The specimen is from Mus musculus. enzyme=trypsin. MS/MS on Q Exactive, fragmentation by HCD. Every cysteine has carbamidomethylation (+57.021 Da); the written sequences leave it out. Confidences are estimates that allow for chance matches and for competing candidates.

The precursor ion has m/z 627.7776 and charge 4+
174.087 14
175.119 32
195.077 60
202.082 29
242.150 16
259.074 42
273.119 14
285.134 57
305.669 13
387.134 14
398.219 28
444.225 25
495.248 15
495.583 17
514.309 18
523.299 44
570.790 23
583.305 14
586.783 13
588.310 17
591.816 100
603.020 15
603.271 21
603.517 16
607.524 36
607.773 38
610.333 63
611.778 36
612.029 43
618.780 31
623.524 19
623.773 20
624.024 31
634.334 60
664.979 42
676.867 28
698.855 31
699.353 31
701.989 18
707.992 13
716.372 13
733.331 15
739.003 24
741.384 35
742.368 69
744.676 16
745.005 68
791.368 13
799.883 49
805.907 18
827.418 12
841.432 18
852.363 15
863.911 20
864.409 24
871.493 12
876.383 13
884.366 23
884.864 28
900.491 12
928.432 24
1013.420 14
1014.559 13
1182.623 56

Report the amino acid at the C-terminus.
R, arginine.

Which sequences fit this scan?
{"[Gln->pyro-Glu]-QM[Oxidation]QEHEQDSELREQMSGYKR": "secure, 99%"}

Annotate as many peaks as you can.
ion	m/z
y1	175.119
b2-CH4SO	195.077
b2	259.074
y5++	305.669
b3	387.134
y12+++	495.248
y12+++ M+1	495.583
y4	523.299
y5	610.333
parent-CH4SO++++	611.778
parent-CH4SO++++ M+1	612.029
parent-NH3++++	623.524
parent-NH3++++ M+1	623.773
parent-NH3++++ M+2	624.024
y10++	634.334
y16+++	664.979
y11++	698.855
y11++ M+1	699.353
y17+++	707.992
y12++	742.368
y13-NH3++	791.368
y13++	799.883
y14++	863.911
y14++ M+1	864.409
b14++	884.366
b14++ M+1	884.864
y15++	928.432

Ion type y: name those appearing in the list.
y1, y4, y5, y10, y11, y12, y13, y14, y15, y16 and y17.

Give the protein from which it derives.
Serine/threonine-protein kinase TAO1 (Taok1, Q5F2E8), residues 450 to 469.

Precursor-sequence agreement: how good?
That is an error of +0.3 ppm, since the calculated m/z is 627.7774.

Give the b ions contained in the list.
b2, b3 and b14.